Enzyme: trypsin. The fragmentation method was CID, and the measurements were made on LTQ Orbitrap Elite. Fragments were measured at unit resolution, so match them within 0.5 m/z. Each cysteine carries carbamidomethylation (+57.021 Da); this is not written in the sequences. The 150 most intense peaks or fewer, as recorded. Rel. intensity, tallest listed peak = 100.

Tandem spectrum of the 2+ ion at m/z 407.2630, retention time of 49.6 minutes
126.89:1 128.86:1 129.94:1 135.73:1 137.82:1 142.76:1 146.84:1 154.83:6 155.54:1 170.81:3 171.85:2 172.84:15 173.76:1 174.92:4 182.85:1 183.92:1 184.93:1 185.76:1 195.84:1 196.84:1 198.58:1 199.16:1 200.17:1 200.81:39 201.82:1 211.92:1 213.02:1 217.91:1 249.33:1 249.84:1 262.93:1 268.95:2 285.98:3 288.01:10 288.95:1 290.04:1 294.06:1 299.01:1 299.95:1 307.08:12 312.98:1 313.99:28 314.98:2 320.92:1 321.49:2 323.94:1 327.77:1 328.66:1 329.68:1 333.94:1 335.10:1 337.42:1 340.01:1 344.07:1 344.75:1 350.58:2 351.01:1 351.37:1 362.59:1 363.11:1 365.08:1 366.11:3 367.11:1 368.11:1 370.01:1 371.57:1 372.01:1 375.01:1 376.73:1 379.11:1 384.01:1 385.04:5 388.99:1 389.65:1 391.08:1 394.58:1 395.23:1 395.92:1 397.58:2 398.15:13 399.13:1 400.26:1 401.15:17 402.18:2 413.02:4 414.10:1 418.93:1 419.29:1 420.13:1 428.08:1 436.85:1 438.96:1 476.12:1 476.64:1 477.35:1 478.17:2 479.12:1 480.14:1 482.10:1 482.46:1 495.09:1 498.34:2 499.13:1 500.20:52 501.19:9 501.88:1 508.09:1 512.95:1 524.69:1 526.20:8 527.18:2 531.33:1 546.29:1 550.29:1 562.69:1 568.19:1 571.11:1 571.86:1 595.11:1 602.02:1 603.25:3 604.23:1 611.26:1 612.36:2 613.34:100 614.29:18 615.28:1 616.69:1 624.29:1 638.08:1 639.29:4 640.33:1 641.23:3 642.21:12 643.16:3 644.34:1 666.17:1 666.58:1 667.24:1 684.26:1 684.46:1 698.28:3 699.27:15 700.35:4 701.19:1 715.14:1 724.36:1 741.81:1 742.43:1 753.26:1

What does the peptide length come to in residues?
Residues: 7.

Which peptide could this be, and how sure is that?
AEIVLLR (99%)

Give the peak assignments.
y1+ +R at 174.92, y2+ +L at 288.01, y3+ +L at 401.15, y4+ +V at 500.20, y5+ +I at 613.34, y5++ at 307.08, b2+ +AE at 200.81, b3+ +I at 313.99, b4+ +V at 413.02, b5+ +L at 526.20, b6+ +L at 639.29, a2+ at 172.84, a3+ at 285.98, a4+ at 385.04, precursor-H2O++ at 398.15, y3+ M+1 at 402.18, b4+ M+1 at 414.10, y4+ M+1 at 501.19, b5+ M+1 at 527.18, y5+ M+1 at 614.29, b6+ M+1 at 640.33

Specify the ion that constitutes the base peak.
m/z 613.34 = y5+; the last 5 residues (IVLLR), charge 1+.